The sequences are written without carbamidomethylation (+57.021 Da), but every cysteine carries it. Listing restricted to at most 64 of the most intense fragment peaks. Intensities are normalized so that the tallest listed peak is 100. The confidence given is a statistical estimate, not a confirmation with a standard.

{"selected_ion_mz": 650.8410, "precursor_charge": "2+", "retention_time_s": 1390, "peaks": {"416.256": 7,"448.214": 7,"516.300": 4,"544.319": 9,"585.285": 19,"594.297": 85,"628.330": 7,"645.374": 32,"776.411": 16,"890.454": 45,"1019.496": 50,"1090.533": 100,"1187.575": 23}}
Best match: LPAENMTQQIR
Certainty: 0.99
Modifications: none
Formula: C54H93N17O18S
Error: +5.3 ppm
Matched intensity: 89%
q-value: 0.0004
Measured neutral mass: 1299.667 Da
Residues whose order the peaks leave open: Q8-R11
Peak labels: 1090.533 is y9 | 594.297 is y10++ | 1019.496 is y8 | 890.454 is y7 | 645.374 is y5 | 1187.575 is y10 | 776.411 is y6 | 544.319 is y4

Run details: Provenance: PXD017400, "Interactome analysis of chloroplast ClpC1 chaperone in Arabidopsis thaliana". The sample originates from Arabidopsis thaliana. In vivo substrate trapping of the chloroplast chaperone CLPC1 in Arabidopsis thaliana. Rosette leaf extracts from plants expressing STREPII-tagged CLPC1 wild type or a Walker B trap mutant were affinity purified and analysed by gel-slice LC-MS/MS to find enriched interactors. The sample: material: rosette leaf, StrepTactin affinity eluate. Digestion protease: trypsin. The mass spectrometer used for acquisition was Q Exactive.